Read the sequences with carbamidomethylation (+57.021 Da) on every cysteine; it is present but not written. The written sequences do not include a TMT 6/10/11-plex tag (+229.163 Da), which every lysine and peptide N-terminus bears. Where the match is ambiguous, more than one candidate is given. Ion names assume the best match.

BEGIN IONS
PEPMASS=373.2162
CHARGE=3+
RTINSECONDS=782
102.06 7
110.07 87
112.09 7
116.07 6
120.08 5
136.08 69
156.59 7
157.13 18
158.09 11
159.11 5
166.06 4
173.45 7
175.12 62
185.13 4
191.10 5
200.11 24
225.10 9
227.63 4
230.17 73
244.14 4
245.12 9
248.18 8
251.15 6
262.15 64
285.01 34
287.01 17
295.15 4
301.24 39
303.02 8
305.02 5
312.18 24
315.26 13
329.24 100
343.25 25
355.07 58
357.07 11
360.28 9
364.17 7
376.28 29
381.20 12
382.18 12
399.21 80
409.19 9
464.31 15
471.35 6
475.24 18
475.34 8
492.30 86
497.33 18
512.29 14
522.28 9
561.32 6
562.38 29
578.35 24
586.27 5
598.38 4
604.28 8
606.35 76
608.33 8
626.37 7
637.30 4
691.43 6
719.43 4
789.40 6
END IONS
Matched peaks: b1 329.24; imm. H 110.07; b2 492.30; y3 399.21; b3 606.35; cleaved tag 230.17; imm. Y 136.08; y2 262.15; y1 175.12; a1 301.24; y3^2 200.11; a3 578.35; a2 464.31; y4 512.29; y3-NH3 382.18; y3-H2O 381.20; y1-NH3 158.09; internal HS 225.10; y2-NH3 245.12; y5-H2O 608.33; imm. R-NH3 112.09; a4 691.43; internal IH 251.15; y6 789.40; y3-H2O^2 191.10; b4 719.43; y2-H2O 244.14
Ranked matches:
#1 VYNIHSR (very strong)
Mods: only the fixed ones
Elemental formula: C47[13C]4H81N14[15N]O13
Explained intensity: 67%
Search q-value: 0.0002
Source protein: Membrane protein BRI3 (BRI3, O95415)
Position in protein: 56-62
Neutral mass: 1116.627 Da

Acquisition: The sample was taken from Homo sapiens. Sample details: material: sperm from semen; clinical group: normal. Proteins were cut into peptides with trypsin. The fragmentation method was HCD, and the measurements were made on Orbitrap Fusion.